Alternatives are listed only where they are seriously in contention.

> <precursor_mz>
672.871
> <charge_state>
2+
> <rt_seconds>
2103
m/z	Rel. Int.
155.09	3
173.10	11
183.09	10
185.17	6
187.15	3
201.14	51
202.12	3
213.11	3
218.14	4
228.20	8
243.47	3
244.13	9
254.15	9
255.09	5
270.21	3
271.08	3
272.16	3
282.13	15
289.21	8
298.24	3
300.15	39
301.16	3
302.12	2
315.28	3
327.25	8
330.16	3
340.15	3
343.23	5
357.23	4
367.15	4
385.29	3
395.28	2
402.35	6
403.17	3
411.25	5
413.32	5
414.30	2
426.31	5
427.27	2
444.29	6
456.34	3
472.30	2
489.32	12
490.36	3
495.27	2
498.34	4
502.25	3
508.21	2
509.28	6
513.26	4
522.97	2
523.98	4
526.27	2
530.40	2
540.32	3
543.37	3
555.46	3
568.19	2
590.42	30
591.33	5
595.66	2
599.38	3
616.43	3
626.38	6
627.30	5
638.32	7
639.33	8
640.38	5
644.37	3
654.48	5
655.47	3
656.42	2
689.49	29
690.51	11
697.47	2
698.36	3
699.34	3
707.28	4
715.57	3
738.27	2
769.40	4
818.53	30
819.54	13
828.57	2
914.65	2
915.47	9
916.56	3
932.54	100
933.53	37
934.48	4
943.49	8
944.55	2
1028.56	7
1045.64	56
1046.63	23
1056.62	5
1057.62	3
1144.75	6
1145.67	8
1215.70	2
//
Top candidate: EAVINEVTSLAAK
Chance of being right: 0.99
Modifications: none
Elemental formula: C58H101N15O21
Matched intensity: 69%
Neutral mass: 1343.727 Da
Peak labels: {"173.10": "a2", "183.09": "b2-H2O", "201.14": "b2", "218.14": "y2", "282.13": "b3-H2O", "289.21": "y3", "300.15": "b3", "395.28": "b4-H2O", "402.35": "y4", "413.32": "b4", "472.30": "y5-NH3", "489.32": "y5", "490.36": "y5 isotope", "509.28": "b5-H2O", "590.42": "y6", "591.33": "y6 isotope", "638.32": "b6-H2O", "639.33": "b6-NH3", "656.42": "b6", "689.49": "y7", "690.51": "y7 isotope", "818.53": "y8", "819.54": "y8 isotope", "915.47": "y9-NH3 or a9", "932.54": "y9", "933.53": "y9 isotope", "943.49": "b9", "944.55": "b9 isotope", "1045.64": "y10", "1046.63": "y10 isotope", "1056.62": "b10", "1057.62": "b10 isotope", "1144.75": "y11", "1215.70": "y12"}

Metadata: Digestion was done with trypsin. Instrument = Orbitrap Fusion Lumos; fragmentation = HCD. Fragment masses are of low resolution, good to about 0.5 m/z.